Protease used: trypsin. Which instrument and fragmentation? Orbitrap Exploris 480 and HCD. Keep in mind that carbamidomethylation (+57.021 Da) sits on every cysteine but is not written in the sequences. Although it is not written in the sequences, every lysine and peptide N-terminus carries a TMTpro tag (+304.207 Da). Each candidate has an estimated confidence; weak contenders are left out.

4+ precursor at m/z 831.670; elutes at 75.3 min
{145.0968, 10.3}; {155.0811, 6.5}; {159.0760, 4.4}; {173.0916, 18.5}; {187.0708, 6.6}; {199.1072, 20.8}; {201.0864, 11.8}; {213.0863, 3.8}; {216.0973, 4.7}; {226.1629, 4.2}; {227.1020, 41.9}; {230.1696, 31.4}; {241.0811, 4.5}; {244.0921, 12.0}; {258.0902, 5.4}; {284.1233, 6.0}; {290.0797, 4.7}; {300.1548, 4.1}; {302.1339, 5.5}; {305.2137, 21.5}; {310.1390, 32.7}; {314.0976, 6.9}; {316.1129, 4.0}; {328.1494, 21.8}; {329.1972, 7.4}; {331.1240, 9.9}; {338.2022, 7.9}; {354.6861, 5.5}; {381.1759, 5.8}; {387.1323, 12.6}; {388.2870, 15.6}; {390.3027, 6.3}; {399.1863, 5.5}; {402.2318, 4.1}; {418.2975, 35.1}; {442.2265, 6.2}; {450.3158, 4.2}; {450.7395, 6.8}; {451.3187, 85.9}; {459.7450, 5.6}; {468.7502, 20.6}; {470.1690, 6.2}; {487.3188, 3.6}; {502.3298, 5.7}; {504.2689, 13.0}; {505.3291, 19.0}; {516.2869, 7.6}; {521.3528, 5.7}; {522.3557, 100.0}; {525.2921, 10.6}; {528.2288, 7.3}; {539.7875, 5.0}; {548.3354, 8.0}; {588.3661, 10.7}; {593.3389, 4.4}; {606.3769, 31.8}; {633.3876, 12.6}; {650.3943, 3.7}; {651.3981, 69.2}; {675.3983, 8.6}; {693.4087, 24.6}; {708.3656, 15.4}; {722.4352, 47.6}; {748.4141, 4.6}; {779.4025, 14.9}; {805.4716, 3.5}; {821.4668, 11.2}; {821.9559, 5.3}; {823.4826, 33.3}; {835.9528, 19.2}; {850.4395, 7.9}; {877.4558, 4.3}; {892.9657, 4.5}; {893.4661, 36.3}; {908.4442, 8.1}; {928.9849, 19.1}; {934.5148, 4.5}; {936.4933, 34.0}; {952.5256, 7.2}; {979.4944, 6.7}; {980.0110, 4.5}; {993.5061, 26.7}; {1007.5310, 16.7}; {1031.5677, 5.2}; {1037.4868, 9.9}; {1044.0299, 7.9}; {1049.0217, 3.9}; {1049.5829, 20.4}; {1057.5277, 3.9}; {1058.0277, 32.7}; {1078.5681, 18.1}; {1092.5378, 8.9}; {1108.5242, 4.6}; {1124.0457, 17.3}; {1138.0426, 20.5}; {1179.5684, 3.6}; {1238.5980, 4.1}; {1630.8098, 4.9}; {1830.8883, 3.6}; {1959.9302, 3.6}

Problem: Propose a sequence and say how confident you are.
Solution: LSTSQDAACKDAEECPETAEAK (confident)

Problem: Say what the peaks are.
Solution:
451.3187,y1
226.1629,y1++
522.3557,y2
651.3981,y3
722.4352,y4
823.4826,y5
952.5256,y6
1049.5829,y7
525.2921,y7++
418.2975,b1
505.3291,b2
606.3769,b3
693.4087,b4
821.4668,b5
936.4933,b6
1007.5310,b7
1078.5681,b8
1238.5980,b9
835.9528,b10++
893.4661,b11++
928.9849,b12++
993.5061,b13++
1058.0277,b14++
1138.0426,b15++
633.3876,y3-H2O
805.4716,y5-H2O
934.5148,y6-H2O
1031.5677,y7-H2O
516.2869,y7-H2O++
487.3188,b2-H2O
588.3661,b3-H2O
675.3983,b4-H2O
1049.0217,b14-H2O++
390.3027,a1
145.0968,int. TA-CO
155.0811,int. TA-H2O
159.0760,int. DA-CO
173.0916,int. TA
187.0708,int. DA
199.1072,int. PE-CO
201.0864,int. AE
216.0973,int. SQ
227.1020,int. PE
244.0921,int. QD
258.0902,int. CP
284.1233,int. ETA-H2O
290.0797,int. EC
302.1339,int. ETA
310.1390,int. PET-H2O
316.1129,int. DAE
328.1494,int. PET
331.1240,int. SQD
387.1323,int. ECP
399.1863,int. PETA
528.2288,int. PETAE
548.3354,int. KD
593.3389,int. CK
708.3656,int. CKD
748.4141,int. KDAE
779.4025,int. ACKD
305.2137,tag ion

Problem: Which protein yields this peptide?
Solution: Serine/threonine-protein phosphatase 6 regulatory subunit 3 (PPP6R3, Q5H9R7), residues 822 to 843.

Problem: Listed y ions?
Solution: y1, y2, y3, y4, y5, y6 and y7.